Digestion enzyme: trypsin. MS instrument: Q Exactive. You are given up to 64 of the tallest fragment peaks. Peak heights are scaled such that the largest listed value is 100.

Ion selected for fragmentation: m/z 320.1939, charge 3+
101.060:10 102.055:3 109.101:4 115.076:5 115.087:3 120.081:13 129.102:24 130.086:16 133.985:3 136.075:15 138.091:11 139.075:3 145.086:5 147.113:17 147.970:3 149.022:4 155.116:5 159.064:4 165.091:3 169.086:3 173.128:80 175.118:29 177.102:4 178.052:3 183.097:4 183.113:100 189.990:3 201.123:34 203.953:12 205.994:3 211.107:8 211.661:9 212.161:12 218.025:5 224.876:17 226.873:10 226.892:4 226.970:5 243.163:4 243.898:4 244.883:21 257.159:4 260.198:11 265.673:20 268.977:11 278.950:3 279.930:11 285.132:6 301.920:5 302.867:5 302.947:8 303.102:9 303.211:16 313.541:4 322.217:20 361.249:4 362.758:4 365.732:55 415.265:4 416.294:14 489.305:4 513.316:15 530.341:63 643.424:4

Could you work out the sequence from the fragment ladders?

A precursor at m/z 320.1939 with charge 3+ means a neutral mass of 957.560 Da.

y series, C-terminal end first, starting from the mass of water plus a proton (19.018):
y1 175.118: +156.100 = R
y2 303.211: +128.093 = K
y3 416.294: +113.083 = L/I
y4 530.341: +114.047 = N
y5 643.424: +113.083 = L/I
Remainder from the last y ion to MH+: 315.14 = an unassigned stretch

Partial sequence: <gap 315.14>LNLKR. L = Leu or Ile.

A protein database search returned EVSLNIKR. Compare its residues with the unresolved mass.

EVS weighs 315.143, for the gap of 315.14.
The whole peptide comes to 957.561 Da, against 957.560 measured.

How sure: confident
Annotated peaks: 175.118: y1 +R; 303.211: y2 +K; 416.294: y3 +I; 530.341: y4 +N; 265.673: y4++; 643.424: y5 +L; 322.217: y5++; 365.732: y6++ +S; 415.265: y7++ +V; 513.316: y4-NH3; 257.159: y4-NH3++; 211.107: b2-H2O; 102.055: a1; 201.123: a2